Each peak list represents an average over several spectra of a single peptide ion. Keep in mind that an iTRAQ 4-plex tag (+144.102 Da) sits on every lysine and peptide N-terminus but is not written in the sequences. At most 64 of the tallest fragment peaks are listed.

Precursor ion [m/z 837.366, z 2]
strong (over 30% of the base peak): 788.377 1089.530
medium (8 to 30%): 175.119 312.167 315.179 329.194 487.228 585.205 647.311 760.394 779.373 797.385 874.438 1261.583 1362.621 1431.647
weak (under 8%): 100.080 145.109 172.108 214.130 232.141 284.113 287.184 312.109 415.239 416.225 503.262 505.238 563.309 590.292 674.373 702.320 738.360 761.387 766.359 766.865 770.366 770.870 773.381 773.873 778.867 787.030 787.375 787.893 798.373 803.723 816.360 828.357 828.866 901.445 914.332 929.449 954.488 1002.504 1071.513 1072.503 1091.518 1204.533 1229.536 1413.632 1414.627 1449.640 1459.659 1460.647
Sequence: S[+79.9663]TGDSQNLGSSSPGR
Chance of being right: 99%
Calculated monoisotopic mass: 1672.7176 Da
Matched intensity: 68%
Source protein: Growth arrest-specific protein 7 (Gas7, Q60780)
Order not shown by the fragments: G3-D4
Peak assignments: 175.12 (y1) | 232.14 (y2) | 329.19 (y3) | 416.23 (y4) | 503.26 (y5) | 590.29 (y6) | 647.31 (y7) | 760.39 (y8) | 874.44 (y9) | 1002.50 (y10) | 1089.53 (y11) | 1261.58 (y13) | 1362.62 (y14) | 312.11 (b1) | 585.21 (b4) | 914.33 (b7) | 214.13 (y2-H2O) | 312.17 (y3-NH3) | 1071.51 (y11-H2O) | 1072.50 (y11-NH3) | 315.18 (b2-H3PO4) | 487.23 (b4-H3PO4) | 702.32 (b6-H3PO4) | 816.36 (b7-H3PO4) | 929.45 (b8-H3PO4) | 284.11 (a1) | 788.38 (prec-H3PO4++) | 828.36 (prec-H2O++) | 828.87 (prec-NH3++) | 145.11 (tag ion) | 761.39 (y8 M+1)

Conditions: Sample species: Mus musculus. Fragmentation type: HCD.